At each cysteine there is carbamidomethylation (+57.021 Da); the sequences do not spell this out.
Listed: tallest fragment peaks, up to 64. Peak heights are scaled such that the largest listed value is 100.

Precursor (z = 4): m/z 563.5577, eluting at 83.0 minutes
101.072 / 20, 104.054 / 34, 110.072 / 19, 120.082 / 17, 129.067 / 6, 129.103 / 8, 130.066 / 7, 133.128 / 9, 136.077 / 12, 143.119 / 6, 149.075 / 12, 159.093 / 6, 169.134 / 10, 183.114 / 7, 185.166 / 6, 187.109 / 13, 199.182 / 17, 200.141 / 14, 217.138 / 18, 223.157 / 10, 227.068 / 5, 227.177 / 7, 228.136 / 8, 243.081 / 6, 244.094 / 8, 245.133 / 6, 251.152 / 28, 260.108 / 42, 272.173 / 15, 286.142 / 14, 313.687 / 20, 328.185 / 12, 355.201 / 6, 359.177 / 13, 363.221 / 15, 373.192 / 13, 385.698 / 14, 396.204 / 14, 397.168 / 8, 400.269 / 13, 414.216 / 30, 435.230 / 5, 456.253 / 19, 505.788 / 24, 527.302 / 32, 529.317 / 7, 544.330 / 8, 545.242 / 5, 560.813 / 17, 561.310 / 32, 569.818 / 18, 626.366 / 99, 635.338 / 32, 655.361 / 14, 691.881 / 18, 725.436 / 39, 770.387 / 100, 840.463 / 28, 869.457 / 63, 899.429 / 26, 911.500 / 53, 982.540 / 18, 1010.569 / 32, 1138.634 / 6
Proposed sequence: HLYLQDVIMQVADVPEKPR
Probability correct: 0.99
Not ruled out: n/a
Modified residues: none; Molecular formula: C101H163N27O29S; Precursor error: +8.3 ppm; Share of listed intensity explained: 85%; Backbone bonds with an ion: 16 of 18; Organism: Homo sapiens; Observed mass: 2250.202 Da
Peak annotations: y2 272.173 | y3 400.269 | y4 529.317 | y5 626.366 | y5²⁺ 313.687 | y6 725.436 | y6²⁺ 363.221 | y7 840.463 | y8 911.500 | y8²⁺ 456.253 | y9 1010.569 | y9²⁺ 505.788 | y10 1138.634 | y10²⁺ 569.818 | y11²⁺ 635.338 | y12²⁺ 691.881 | b2 251.152 | b3 414.216 | b4 527.302 | b5 655.361 | b5²⁺ 328.185 | b6 770.387 | b6²⁺ 385.698 | b7 869.457 | b7²⁺ 435.230 | b8 982.540 | y10-H2O²⁺ 560.813 | y10-NH3²⁺ 561.310 | b3-H2O 396.204 | a2 223.157 | int QV-CO 200.141 | int IM-CO 217.138 | int QV 228.136 | int QD 244.094 | int IM 245.133 | int MQ 260.108 | int VAD 286.142 | int PEK 355.201 | int MQV 359.177 | int IMQ 373.192 | immonium Q 101.072 | immonium M 104.054 | immonium H 110.072 | immonium Y 136.077

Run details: Taxon: Homo sapiens. Triplex SILAC-labelled cells treated with DMSO or lenalidomide; lysates digested, either anti-K-ε-GG (diGly) peptide enrichment or whole proteome; basic reversed-phase fractionation; LC-MS/MS on Q Exactive. For digestion, trypsin was used. Fragment ions were generated by HCD.